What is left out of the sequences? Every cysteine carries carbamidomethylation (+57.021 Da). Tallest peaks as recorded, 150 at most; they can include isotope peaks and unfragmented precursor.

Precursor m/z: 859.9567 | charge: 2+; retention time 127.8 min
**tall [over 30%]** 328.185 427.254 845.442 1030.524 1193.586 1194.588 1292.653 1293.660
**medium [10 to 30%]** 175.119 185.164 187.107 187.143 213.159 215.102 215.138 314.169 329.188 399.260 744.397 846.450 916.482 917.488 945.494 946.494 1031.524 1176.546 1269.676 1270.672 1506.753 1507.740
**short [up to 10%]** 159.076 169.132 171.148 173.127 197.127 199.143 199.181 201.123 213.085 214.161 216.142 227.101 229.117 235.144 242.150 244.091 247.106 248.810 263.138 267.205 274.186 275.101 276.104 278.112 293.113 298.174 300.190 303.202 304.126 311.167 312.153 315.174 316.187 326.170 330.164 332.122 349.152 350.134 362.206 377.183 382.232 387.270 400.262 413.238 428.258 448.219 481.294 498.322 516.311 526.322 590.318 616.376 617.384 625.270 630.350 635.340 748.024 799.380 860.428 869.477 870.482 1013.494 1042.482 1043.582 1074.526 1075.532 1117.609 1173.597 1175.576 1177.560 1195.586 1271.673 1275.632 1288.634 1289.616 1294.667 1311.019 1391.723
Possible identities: unassigned
Observed mass: 1717.899 Da

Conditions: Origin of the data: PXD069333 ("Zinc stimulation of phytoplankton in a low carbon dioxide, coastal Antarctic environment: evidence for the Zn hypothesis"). Enzymatic digestion was performed using trypsin. MS/MS acquired on Orbitrap Fusion.